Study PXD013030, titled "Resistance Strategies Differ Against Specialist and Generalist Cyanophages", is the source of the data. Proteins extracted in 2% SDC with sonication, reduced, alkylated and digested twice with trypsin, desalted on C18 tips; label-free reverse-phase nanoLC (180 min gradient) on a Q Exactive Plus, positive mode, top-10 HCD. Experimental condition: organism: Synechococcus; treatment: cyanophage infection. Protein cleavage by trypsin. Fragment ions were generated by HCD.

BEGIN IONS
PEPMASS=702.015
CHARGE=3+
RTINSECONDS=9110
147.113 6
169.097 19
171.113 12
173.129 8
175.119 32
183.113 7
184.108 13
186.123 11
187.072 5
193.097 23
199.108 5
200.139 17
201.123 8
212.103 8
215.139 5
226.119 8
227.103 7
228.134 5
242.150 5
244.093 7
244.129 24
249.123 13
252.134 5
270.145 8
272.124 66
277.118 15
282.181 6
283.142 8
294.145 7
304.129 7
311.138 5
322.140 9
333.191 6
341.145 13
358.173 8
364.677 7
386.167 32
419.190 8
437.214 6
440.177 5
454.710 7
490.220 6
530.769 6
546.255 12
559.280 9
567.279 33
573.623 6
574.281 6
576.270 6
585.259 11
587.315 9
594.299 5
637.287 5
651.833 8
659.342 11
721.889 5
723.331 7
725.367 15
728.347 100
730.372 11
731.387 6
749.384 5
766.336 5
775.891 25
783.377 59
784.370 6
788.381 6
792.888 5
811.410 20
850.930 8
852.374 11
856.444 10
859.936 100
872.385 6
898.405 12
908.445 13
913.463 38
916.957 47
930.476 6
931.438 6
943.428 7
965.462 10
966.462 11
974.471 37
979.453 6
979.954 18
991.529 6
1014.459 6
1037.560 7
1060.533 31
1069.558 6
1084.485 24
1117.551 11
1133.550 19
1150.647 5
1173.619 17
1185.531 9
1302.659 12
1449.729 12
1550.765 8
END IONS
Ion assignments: 175.12 y_1 +R, 437.21 y_3 +FD, 728.35 y_6 +PGH, 364.68 y_6++, 856.44 y_7 +K, 913.46 y_8 +G, 1060.53 y_9 +F, 530.77 y_9++, 1173.62 y_10 +L, 587.32 y_10++, 1302.66 y_11 +E, 651.83 y_11++, 1449.73 y_12 +F, 725.37 y_12++, 1550.77 y_13 +T, 775.89 y_13++, 811.41 y_14++ +A, 859.94 y_15++ +P, 573.62 y_15+++, 916.96 y_16++ +N, 974.47 y_17++ +D, 272.12 b_2 +[Carbamidomethyl]-VD, 386.17 b_3 +N, 965.46 b_17++, 850.93 y_15-H2O++, 908.45 y_16-NH3++, 244.13 a_2, 358.17 a_3, 169.10 int(PA), 184.11 int(NP-CO), 186.12 int(GK), 212.10 int(NP), 249.12 int(TF), 252.13 int(PAT-H2O), 270.15 int(PAT), 277.12 int(FE), 283.14 int(NPA), 333.19 int(FGK), 546.26 int(PATFE), 659.34 int(PATFEL)
Top hit: [Carbamidomethyl]-VDNPATFELFGKPGHFDR
Reliability: likely